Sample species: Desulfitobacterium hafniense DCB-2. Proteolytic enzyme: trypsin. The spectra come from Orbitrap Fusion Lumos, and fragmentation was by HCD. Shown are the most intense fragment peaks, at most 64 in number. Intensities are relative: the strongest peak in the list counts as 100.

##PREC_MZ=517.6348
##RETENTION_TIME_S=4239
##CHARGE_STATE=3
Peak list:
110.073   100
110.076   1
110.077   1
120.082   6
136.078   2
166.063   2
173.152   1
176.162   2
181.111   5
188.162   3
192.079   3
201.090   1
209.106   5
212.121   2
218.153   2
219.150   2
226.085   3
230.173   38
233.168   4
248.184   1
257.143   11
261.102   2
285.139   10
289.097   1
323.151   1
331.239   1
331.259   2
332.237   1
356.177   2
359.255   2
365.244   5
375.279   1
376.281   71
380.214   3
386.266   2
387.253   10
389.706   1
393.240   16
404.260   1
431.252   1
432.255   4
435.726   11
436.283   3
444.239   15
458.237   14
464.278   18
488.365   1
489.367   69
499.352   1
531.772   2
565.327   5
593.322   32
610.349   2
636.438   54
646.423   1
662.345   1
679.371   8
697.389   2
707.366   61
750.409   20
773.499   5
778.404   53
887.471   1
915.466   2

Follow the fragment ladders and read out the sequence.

With m/z 517.6348 and charge 3+, the precursor has a neutral mass of 1549.883 Da.

The y ions, taken from the C-terminus, build up from water plus a proton (19.018):
y1 376.281: +357.263 = K(+229.16)
y2 489.367: +113.086 = L/I
y3 636.438: +147.071 = F
y4 773.499: +137.061 = H
MH+ - last y ion: 777.39 = unidentified residues

b ladder, starting at 1.007 for a proton, read from the N-terminus:
b1 393.240: +392.233 = Y with the terminal +229.16
b2 464.278: +71.038 = A
b3 593.322: +129.044 = E
b4 707.366: +114.044 = N
b5 778.404: +71.038 = A
b6 915.466: +137.062 = H
Last b ion to whole peptide (MH+, less water): 617.41 = unidentified residues

(tmt)-YAENAHFIK(tmt) is the matched peptide, and its calculated mass is 1549.866 Da. These steps cannot tell L from I.

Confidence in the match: very high
Fragment ions: 110.073 [Imm-H], 120.082 [Imm-F], 136.078 [Imm-Y], 181.111 [int AH-CO], 201.090 [int AE], 209.106 [int AH], 230.173 [tag ion], 257.143 [int HF-CO], 285.139 [int HF], 323.151 [int NAH], 356.177 [int AHF], 359.255 [y1-NH3], 365.244 [a1], 376.281 [y1], 387.253 [y4++], 393.240 [b1], 436.283 [a2], 458.237 [b6++], 464.278 [b2], 489.367 [y2], 531.772 [b7++], 565.327 [a3], 593.322 [b3], 636.438 [y3], 679.371 [a4], 707.366 [b4], 750.409 [a5], 773.499 [y4], 778.404 [b5], 887.471 [a6], 915.466 [b6]